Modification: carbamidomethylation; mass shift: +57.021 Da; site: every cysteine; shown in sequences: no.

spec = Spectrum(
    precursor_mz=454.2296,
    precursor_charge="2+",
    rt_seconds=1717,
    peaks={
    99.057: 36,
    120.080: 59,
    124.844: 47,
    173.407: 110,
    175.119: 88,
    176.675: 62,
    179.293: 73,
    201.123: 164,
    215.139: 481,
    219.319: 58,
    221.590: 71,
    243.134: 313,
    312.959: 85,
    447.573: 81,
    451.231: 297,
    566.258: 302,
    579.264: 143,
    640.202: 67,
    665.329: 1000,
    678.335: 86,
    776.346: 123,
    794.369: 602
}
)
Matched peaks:
y1 175.119
y3 451.231
y4 566.258
y5 665.329
y6 794.369
b2 243.134
a2 215.139
imm F 120.080
Proposed sequence: IEVDFER
Probability: 99%
PTMs: none; Elemental formula: C40H62N10O14; Error: -0.1 ppm; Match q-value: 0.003; Protein's organism: Ferrimicrobium acidiphilum; Measured neutral mass: 906.445 Da; Cleavage: one end was not made by the enzyme

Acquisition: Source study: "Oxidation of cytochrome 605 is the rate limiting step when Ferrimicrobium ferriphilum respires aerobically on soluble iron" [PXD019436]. The sample derives from Ferrimicrobium acidiphilum DSM 19497. Conditions of this sample: strain: DSM 19497; material: cells. Protease used: trypsin. Instrument: Orbitrap Fusion, HCD.